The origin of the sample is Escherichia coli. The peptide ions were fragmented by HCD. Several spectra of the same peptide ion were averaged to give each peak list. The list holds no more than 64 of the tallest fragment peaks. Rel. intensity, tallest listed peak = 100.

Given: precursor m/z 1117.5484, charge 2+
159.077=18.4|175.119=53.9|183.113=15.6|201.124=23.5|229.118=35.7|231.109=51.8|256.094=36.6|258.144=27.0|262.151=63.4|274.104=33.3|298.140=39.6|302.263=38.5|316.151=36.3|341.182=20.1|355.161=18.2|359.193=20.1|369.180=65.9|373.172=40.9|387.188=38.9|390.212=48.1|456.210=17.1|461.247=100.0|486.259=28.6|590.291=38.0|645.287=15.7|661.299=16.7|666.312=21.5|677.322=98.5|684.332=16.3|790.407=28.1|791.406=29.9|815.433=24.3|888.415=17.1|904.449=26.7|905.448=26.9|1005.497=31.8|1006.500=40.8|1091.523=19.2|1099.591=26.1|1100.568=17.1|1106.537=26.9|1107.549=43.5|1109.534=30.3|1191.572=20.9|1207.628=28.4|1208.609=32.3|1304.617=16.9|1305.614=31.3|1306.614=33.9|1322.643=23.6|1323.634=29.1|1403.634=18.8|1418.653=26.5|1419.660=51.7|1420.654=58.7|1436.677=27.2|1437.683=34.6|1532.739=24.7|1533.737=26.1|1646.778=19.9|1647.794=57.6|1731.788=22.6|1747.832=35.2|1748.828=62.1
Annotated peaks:
175.119	y1 +R
262.151	y2 +S
390.212	y3 +Q
461.247	y4 +A
590.291	y5 +E
677.322	y6 +S
790.407	y7 +L
904.449	y8 +N
1005.497	y9 +T
1106.537	y10 +T
229.118	b2 +LD
316.151	b3 +S
387.188	b4 +A
1304.617	y12-H2O
1418.653	y13-H2O
1646.778	y15-NH3
298.140	b3-H2O
369.180	b4-H2O
201.124	a2
359.193	a4
159.077	int(SA)
256.094	int(DSA-H2O)
274.104	int(DSA)
905.448	y8 13C
Sequence: LDSAIANLNN(deam)TTTNLSEAQSR, 0.55 / LDSAIANLNNTTTN(deam)LSEAQSR, 0.40 / LDSAIANLN(deam)NTTTNLSEAQSR, 0.05